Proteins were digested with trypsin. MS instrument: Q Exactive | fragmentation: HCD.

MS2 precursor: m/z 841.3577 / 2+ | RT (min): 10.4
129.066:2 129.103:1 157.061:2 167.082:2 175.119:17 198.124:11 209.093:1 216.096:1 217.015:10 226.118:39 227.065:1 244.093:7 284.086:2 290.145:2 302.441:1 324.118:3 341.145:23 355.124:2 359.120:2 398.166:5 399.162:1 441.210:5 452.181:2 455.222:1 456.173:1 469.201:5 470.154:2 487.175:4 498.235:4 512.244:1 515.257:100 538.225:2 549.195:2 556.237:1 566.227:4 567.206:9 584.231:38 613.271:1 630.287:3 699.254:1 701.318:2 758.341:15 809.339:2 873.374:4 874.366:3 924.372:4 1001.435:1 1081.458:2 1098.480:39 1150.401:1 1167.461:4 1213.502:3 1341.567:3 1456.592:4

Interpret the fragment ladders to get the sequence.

Taking the precursor at m/z 841.3577 with its charge of 2+, we get a neutral mass of 1680.701 Da.

The y series goes from the C-terminus, and its starting value is water plus a proton (19.018):
y1 175.119: +156.101 = R
y2 290.145: +115.026 = D
y4 515.257: +225.112 = a gap, perhaps P + Q
y5 630.287: +115.030 = D
y6 701.318: +71.031 = A
y7 758.341: +57.023 = G
y8 873.374: +115.033 = D
y9 1001.435: +128.061 = Q
y10 1098.480: +97.045 = P
y11 1213.502: +115.022 = D
y 1341.567: +128.065 = a gap, perhaps Q, or A + G
y 1456.592: +115.025 = D
What remains between the final y ion and the whole peptide (MH+)? 225.12 = a gap, perhaps P + Q

The b-ion series, read from the N-terminus, with a start of 1.007 (one proton):
b2 226.118: +225.111 = a gap, perhaps P + Q
b3 341.145: +115.027 = D
b4 398.166: +57.021 = G
b5 469.201: +71.035 = A
b6 584.231: +115.030 = D
b8 809.339: +225.108 = a gap, perhaps P + Q
b9 924.372: +115.033 = D
b 1167.461: +243.089 = a gap, perhaps D + Q, or E + N, or G + W

Reading, N- to C-terminus: [gap 225.111]DGADPQDGAD[gap 225.112]DR (unresolved stretches are given as masses).

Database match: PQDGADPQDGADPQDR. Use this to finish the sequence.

PQ accounts for the 225.111 gap (calc. 225.111).
PQ accounts for the 225.112 gap (calc. 225.111).
The whole peptide comes to 1680.698 Da, against 1680.701 measured.

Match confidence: 99%
Fragment matches:
m/z 129.066: int(GA)
m/z 175.119: y1+
m/z 198.124: a2+
m/z 209.093: b2-NH3+
m/z 216.096: int(QD-CO)
m/z 226.118: b2+
m/z 244.093: int(QD)
m/z 290.145: y2+
m/z 324.118: b3-NH3+
m/z 341.145: b3+
m/z 359.120: int(DGAD)
m/z 398.166: b4+
m/z 441.210: a5+
m/z 452.181: b5-NH3+
m/z 456.173: int(DPQD)
m/z 469.201: b5+
m/z 498.235: y4-NH3+
m/z 515.257: y4+
m/z 556.237: a6+
m/z 566.227: b6-H2O+
m/z 567.206: b6-NH3+
m/z 584.231: b6+
m/z 630.287: y5+
m/z 701.318: y6+
m/z 758.341: y7+
m/z 809.339: b8+
m/z 873.374: y8+
m/z 924.372: b9+
m/z 1001.435: y9+
m/z 1081.458: y10-NH3+
m/z 1098.480: y10+
m/z 1167.461: b12+
m/z 1213.502: y11+
m/z 1341.567: y13+
m/z 1456.592: y14+